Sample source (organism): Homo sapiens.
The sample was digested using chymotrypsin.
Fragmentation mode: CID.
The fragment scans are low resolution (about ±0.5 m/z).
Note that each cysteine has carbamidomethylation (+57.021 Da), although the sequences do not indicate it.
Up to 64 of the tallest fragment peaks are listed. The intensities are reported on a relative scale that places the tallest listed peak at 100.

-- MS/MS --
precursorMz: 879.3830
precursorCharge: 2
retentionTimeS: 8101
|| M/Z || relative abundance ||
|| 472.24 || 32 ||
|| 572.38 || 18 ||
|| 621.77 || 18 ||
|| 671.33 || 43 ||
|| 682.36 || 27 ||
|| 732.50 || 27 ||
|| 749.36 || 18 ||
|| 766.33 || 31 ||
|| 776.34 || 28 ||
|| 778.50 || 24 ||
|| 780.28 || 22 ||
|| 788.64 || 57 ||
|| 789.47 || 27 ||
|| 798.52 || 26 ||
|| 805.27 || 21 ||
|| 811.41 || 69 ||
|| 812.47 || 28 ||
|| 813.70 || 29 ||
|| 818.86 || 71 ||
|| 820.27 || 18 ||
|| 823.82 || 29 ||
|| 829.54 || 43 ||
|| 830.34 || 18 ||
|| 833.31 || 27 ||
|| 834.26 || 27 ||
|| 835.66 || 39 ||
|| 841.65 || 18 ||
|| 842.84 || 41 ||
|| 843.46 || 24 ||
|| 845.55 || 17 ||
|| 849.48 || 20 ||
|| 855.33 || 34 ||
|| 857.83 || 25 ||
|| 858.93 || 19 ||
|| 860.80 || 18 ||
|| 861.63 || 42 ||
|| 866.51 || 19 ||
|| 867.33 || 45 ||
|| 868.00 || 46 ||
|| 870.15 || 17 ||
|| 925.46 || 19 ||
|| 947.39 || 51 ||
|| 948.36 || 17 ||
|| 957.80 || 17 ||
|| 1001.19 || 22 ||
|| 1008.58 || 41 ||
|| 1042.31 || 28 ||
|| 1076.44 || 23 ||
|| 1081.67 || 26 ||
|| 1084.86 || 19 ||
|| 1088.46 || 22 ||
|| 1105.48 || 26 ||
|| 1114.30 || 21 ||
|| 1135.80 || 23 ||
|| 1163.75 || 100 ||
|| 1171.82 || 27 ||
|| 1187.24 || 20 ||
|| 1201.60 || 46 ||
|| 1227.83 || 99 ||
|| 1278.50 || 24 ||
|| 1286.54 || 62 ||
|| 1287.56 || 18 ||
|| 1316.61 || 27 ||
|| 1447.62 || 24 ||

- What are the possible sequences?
  VDEQPLENYLDMEY (0.99)

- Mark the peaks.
  472.24 b4+, 682.36 b6+, 811.41 b7+, 812.47 b7+ iso1, 833.31 y6+, 925.46 b8+, 947.39 y7+, 948.36 y7+ iso1, 1076.44 y8+, 1088.46 b9+, 1201.60 b10+, 1286.54 y10+, 1287.56 y10+ iso1, 1316.61 b11+, 1447.62 b12+

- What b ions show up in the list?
  b4, b6, b7, b8, b9, b10, b11 and b12.

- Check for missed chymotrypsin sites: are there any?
  Count: 3. Location: after L6, Y9 and L10.

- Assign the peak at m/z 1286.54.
  m/z 1286.54 is assigned as y10+, that is, the last 10 residues (PLENYLDMEY), charge 1+.